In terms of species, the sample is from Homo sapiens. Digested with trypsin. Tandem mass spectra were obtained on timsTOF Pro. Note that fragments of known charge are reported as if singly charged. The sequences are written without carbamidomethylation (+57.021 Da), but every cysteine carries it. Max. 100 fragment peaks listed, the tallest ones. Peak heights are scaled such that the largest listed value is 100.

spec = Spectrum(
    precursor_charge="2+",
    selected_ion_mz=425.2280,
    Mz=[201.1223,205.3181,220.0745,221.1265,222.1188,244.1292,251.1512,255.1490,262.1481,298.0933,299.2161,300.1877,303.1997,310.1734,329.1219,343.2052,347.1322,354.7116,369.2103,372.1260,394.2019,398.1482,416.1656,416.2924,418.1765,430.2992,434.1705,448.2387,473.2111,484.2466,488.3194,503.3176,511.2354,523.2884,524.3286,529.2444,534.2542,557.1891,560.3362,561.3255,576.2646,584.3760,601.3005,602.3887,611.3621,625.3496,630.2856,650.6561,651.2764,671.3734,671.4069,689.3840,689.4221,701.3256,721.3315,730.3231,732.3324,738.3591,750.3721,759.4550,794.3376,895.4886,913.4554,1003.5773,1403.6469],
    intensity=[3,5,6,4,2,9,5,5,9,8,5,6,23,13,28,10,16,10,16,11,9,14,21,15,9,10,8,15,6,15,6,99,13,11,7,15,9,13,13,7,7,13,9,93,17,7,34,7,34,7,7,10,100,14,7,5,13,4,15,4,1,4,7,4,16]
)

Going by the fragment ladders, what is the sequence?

Precursor at m/z 425.2280 and 2+, hence neutral mass 848.441 Da.

y ladder (C-terminus first), start = water + proton (19.018):
y? 303.1997: +284.1819 = maybe K + R; order not shown
y? 416.2924: +113.0927 = L/I
y? 503.3176: +87.0252 = S
y? 602.3887: +99.0711 = V
y? 689.4221: +87.0334 = S
Remaining mass between the last y ion and MH+: 160.03 = C(+57.02)

b series, N-terminal end first, starting from the mass of a proton (1.007):
b? 347.1322: +346.1249 = maybe C(+57.02) + W; order not shown
b? 434.1705: +87.0383 = S

These steps get as far as CSVSL(284.1819 Da), leaving the gaps open. L stands for leucine or isoleucine, which have the same mass.

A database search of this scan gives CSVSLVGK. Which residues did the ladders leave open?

The gap of 284.1819 is VGK, calculated 284.185.
Peptide mass: 848.443 Da (calculated).

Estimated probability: 98%
Identified fragments: int(SL) 201.1223 | a2 220.0745 | y3 303.1997 | b3-H2O 329.1219 | b3 347.1322 | b4-H2O 416.1656 | y4 416.2924 | b4 434.1705 | y5 503.3176 | b5-H2O 529.2444 | y6-H2O 584.3760 | y6 602.3887 | y7-H2O 671.4069 | y7 689.4221